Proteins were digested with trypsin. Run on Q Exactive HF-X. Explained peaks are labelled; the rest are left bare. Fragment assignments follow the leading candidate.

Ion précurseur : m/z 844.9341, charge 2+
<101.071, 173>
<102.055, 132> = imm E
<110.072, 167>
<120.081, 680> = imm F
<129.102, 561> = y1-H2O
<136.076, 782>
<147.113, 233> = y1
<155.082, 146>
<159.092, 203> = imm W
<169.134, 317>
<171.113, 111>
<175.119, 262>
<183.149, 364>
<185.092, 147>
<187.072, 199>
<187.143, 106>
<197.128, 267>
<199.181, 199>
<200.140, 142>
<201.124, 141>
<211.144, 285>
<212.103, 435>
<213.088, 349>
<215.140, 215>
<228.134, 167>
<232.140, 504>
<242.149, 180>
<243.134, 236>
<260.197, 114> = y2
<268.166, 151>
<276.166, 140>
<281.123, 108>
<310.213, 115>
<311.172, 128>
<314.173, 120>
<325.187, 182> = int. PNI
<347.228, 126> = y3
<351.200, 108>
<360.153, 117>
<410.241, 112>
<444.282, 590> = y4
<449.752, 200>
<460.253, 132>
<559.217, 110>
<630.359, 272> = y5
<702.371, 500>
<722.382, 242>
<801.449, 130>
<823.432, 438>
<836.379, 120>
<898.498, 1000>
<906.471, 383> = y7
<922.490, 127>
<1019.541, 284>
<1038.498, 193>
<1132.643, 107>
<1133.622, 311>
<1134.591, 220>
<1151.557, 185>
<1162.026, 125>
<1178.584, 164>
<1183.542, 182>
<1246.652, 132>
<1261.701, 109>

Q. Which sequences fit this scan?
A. GSSPNINIFEWPSLK
Chance of being right: 0.99
Alternatives: none close

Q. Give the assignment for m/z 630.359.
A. The m/z 630.359 peak is y5, meaning the last 5 residues (WPSLK), charge 1+.

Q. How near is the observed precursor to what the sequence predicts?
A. The error is -2.0 ppm relative to the theoretical m/z of 844.9358.

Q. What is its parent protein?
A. Cilia- and flagella-associated protein 44 (DPMN_077855, A0A9D4BNP2, Dreissena polymorpha), residues 254 to 268.

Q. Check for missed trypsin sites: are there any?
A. No, none.